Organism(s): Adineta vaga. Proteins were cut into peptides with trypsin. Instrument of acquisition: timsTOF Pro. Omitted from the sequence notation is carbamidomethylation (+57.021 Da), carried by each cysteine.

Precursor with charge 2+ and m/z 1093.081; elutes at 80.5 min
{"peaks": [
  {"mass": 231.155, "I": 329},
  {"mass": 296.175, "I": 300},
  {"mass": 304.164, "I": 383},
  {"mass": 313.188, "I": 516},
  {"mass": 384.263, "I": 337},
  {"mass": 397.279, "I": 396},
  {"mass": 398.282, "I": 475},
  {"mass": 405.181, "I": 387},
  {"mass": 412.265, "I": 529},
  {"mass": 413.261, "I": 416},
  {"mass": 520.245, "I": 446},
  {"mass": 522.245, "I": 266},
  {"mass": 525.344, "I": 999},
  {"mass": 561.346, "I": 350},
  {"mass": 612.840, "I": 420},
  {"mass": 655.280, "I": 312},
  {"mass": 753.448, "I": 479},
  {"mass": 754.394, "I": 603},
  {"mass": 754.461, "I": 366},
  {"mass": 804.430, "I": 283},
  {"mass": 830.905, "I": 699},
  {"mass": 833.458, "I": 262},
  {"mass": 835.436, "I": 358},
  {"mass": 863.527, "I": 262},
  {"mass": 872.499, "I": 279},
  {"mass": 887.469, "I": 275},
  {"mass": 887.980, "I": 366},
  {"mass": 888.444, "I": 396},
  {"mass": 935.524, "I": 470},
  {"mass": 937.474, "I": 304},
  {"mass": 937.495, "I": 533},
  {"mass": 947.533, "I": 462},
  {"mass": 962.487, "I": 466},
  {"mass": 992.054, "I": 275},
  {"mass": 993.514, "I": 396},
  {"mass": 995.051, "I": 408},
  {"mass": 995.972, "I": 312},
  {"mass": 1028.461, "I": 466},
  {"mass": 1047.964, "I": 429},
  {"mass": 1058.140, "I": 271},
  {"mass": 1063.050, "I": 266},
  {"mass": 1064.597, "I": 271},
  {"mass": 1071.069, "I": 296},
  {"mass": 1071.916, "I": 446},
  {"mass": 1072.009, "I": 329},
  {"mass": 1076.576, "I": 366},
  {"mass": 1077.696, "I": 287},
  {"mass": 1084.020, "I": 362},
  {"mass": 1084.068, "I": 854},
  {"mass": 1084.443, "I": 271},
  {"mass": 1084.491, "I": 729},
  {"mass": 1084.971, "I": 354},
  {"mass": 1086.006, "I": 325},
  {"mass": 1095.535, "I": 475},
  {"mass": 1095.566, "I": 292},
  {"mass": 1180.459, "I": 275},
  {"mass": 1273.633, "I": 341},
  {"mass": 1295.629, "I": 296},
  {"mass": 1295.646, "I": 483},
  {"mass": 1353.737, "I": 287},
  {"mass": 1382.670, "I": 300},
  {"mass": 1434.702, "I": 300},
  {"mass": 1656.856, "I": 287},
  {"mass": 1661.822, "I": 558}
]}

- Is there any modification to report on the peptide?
  None to report.

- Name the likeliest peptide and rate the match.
  AQIVLLDHGLYESLLSEER
Match probability: 99%

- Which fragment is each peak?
  304.164 [y2]; 313.188 [b3]; 520.245 [y4]; 525.344 [b5]; 753.448 [b7]; 830.905 [y14 2+]; 833.458 [b15 2+]; 872.499 [b8-H2O]; 887.469 [y15 2+]; 947.533 [b9]; 962.487 [y8]; 993.514 [y17 2+]; 1084.068 [precursor-H2O 2+]; 1295.646 [y11]

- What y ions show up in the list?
  y2, y4, y8, y11, y14, y15 and y17.

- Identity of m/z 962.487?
  The ion at m/z 962.487 is y8, corresponding to the last 8 residues (ESLLSEER), charge 1+.

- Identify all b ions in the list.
  b3, b5, b7, b9 and b15.